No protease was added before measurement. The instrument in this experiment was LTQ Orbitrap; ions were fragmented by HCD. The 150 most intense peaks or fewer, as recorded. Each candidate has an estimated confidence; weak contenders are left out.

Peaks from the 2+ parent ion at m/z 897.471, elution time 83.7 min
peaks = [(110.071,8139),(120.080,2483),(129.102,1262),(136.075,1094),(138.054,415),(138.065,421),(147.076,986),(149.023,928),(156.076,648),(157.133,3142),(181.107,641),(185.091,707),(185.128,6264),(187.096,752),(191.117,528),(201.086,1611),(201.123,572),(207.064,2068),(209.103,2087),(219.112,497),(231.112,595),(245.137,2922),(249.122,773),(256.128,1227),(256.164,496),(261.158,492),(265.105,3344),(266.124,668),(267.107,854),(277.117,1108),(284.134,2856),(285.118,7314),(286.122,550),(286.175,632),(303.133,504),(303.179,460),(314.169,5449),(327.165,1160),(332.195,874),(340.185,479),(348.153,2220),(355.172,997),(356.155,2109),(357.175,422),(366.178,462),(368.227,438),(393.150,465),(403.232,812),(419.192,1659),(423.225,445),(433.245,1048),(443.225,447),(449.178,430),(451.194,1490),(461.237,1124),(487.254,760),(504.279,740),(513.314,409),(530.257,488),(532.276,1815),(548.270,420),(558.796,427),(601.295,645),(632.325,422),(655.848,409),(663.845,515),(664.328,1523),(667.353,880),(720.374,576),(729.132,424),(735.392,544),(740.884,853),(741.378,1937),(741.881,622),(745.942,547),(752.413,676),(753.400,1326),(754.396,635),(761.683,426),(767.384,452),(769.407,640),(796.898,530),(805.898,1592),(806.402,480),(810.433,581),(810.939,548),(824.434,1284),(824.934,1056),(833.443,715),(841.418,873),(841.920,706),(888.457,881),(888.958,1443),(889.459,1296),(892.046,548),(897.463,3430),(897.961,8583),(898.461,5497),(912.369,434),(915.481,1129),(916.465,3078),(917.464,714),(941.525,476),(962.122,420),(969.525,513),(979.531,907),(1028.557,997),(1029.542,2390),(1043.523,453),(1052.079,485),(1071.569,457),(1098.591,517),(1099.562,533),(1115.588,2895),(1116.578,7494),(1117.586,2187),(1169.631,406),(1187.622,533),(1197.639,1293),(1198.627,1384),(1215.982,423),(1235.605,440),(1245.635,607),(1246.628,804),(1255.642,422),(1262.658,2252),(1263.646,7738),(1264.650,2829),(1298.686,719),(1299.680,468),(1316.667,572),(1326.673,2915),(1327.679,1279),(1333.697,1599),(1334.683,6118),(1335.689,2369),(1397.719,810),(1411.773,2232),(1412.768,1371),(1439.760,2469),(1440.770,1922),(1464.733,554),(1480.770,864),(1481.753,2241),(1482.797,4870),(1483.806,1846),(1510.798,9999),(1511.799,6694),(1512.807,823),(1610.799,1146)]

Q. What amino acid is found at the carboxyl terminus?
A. Glutamine [Q].

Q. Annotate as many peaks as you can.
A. y1 (147.08), y2 (284.13), y3 (355.17), y6 (752.41), y7 (915.48), y8 (1028.56), y9 (1115.59), y10 (1262.66), y11 (1333.70), y11^2 (667.35), y12 (1480.77), y12^2 (740.88), b2 (185.13), b3 (314.17), b4 (461.24), b5 (532.28), b10 (1198.63), b11 (1326.67), b11^2 (663.85), b12 (1439.76), b13 (1510.80), b14^2 (824.43), y2-18 (266.12), y2-17 (267.11), y6-17 (735.39), y10-17 (1245.64), y11-17 (1316.67), y13-17^2 (796.90), b4-18 (443.23), a2 (157.13), a3 (286.18), a4 (433.25), a5 (504.28), a11 (1298.69), a12 (1411.77), a13 (1482.80), prec-18^2 (888.46), prec-17^2 (888.96), prec^2 (897.46), internal AH-28 (181.11), internal FA-28 (191.12), internal AE (201.09), internal SL (201.12), internal AH (209.10), internal FA (219.11), internal EF-28 (249.12), internal EF (277.12), internal AEF (348.15), internal FAF (366.18), internal AEFA (419.19), H immonium (110.07), F immonium (120.08), Y immonium (136.08), b14^2+i (824.93), prec-17^2+i (889.46), y10-17+i (1246.63), a11+i (1299.68), b11+i (1327.68), a12+i (1412.77), b12+i (1440.77), a13+i (1483.81), b13+i (1511.80), b13+2i (1512.81)

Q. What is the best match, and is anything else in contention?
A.
  LAEFAFSLYRQLAHQ | almost certain

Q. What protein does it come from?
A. Alpha-1-antitrypsin (SERPINA1, P01009), residues 54 to 68.